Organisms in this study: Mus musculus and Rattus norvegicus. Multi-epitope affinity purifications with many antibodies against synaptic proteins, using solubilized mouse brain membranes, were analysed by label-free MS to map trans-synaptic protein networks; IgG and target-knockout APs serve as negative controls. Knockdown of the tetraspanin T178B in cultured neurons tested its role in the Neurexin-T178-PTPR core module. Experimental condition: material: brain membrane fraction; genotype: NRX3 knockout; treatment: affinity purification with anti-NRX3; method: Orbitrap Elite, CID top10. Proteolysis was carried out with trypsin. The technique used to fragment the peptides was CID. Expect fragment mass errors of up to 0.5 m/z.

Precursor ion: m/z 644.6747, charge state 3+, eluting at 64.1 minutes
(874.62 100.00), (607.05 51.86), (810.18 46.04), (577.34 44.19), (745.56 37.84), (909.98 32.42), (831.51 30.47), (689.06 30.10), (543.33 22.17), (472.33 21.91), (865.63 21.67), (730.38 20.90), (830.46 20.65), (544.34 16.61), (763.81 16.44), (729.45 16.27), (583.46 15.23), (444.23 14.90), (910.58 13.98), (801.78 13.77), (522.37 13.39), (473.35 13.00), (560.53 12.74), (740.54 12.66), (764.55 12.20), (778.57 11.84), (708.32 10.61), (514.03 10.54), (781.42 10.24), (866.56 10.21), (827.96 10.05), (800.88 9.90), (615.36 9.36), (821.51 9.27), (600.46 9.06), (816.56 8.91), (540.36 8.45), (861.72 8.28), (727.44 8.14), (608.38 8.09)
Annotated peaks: [(560.53, "y9²⁺"), (689.06, "y11²⁺"), (745.56, "y12²⁺"), (810.18, "y13²⁺"), (874.62, "y14²⁺"), (909.98, "y15²⁺"), (607.05, "y15³⁺"), (827.96, "b14²⁺")]
Putative peptide: LAEEIEKLRSELDQMK [firm, 99%]
Modifications: none | Calculated mass: 1931.0034 Da | Explained intensity: 40% | Order not shown by the fragments: E6-K7, L8-Q14, M15-K16